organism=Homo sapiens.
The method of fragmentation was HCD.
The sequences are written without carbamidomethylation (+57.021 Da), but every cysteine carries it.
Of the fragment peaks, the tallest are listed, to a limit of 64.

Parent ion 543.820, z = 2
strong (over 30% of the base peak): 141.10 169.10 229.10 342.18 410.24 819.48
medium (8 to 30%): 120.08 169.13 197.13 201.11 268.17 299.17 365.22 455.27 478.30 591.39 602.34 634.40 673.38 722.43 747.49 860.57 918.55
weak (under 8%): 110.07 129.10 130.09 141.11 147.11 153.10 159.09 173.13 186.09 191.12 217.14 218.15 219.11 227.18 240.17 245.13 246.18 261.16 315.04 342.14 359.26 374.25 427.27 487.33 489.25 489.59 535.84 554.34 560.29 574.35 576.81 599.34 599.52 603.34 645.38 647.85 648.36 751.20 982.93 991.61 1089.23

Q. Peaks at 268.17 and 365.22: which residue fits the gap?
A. A residue mass of 97.05, that of proline (P), matches the observed gap of 97.05.

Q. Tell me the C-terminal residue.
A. That is lysine (K).

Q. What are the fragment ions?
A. 819.48 -> y7 | 169.10 -> b2 | 342.18 -> int PMI | 141.10 -> a2 | 229.10 -> int PM | 410.24 -> y7(2+) | 169.13 -> int PV-CO | 201.11 -> int PM-CO | 365.22 -> b4 | 268.17 -> b3 | 478.30 -> y4 | 455.27 -> int PMII | 197.13 -> int PV | 602.34 -> int PMIIF | 591.39 -> y5 | 120.08 -> Imm-F | 722.43 -> b7 | 918.55 -> y8 | 673.38 -> int PMIIFA | 218.15 -> y2 | 147.11 -> y1 | 129.10 -> y1-H2O | 240.17 -> a3 | 217.14 -> int MI-CO | 219.11 -> int FA | 227.18 -> int II | 130.09 -> y1-NH3 | 191.12 -> int FA-CO | 374.25 -> int IIF | 261.16 -> int IF | 245.13 -> int MI

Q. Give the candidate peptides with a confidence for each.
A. APVPMIIFAK
Match confidence: 0.90
Close rivals: none in contention

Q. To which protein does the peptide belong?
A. Uroporphyrinogen decarboxylase (UROD, P06132), residues 254 to 263.